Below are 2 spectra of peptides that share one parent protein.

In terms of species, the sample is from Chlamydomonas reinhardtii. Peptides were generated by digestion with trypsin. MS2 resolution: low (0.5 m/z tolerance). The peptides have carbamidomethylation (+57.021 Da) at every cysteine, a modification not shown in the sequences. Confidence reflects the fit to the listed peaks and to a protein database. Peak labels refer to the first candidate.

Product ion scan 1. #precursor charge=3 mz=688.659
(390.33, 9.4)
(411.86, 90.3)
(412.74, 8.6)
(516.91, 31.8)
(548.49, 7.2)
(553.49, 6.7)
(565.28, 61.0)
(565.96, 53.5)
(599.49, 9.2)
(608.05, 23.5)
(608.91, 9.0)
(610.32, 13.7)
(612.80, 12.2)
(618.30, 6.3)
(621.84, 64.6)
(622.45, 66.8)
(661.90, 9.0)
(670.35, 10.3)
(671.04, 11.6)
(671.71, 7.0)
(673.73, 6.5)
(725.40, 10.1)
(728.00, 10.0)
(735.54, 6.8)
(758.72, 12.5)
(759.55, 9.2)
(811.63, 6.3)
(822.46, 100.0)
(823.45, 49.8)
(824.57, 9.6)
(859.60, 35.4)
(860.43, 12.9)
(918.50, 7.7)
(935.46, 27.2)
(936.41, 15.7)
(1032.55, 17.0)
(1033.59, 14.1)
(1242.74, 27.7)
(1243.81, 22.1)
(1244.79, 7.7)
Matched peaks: 390.33 is y4, 553.49 is y5 +Y, 610.32 is y6 +G, 725.40 is y7 +D, 822.46 is y8 +P, 411.86 is y8(2+), 859.60 is y16(2+), 1242.74 is b10, 621.84 is b10(2+), 670.35 is b11(2+) +P, 728.00 is b12(2+) +D, 612.80 is b10-H2O(2+), 516.91 is y10(2+) or b8(2+), 565.28 is y11(2+) or b9(2+), 935.46 is b7 or y9, 1032.55 is y10 or b8, 823.45 is y8+i, 1243.81 is b10+i
Candidate peptides: {"WCGLRDFPPLPDGYGASR": "very high, 99%"}

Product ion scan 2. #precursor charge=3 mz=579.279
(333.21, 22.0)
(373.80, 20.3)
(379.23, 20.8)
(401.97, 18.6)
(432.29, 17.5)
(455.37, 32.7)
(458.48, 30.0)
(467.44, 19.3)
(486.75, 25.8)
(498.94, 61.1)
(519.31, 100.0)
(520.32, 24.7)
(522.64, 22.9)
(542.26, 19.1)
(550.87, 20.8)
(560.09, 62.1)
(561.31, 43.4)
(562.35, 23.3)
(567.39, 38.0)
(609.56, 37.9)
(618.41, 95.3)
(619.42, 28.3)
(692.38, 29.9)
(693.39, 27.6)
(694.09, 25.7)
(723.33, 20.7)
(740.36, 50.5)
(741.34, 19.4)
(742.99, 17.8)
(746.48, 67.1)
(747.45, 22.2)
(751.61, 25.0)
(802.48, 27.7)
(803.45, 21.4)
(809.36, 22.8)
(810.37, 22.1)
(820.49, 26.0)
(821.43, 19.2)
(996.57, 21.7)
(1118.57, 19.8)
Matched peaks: 333.21 is y2 +WK, 432.29 is y3 +V, 519.31 is y4 +S, 618.41 is y5 +V, 746.48 is y6 +Q, 373.80 is y6(2+), 455.37 is y7(2+) +Y, 996.57 is y8 +S, 498.94 is y8(2+), 694.09 is y11(2+) +NLY, 751.61 is y12(2+) +D, 740.36 is b6, 1118.57 is b9 +SYQ, 560.09 is b9(2+), 609.56 is b10(2+) +V, 723.33 is b6-NH3, 809.36 is b7-H2O, 486.75 is b8-H2O(2+), 550.87 is b9-H2O(2+), 520.32 is y4+i, 619.42 is y5+i, 741.34 is b6+i, 747.45 is y6+i
Candidate peptides: {"AYDNLYSYQVSVWK": "very high, 99%"}

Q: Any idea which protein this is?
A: Uncharacterized protein (CHLRE_09g406600v5, A8J7S1).

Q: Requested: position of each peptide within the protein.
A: WCGLRDFPPLPDGYGASR (54-71), AYDNLYSYQVSVWK (255-268).

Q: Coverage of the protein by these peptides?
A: 32 of 354 residues covered (9%).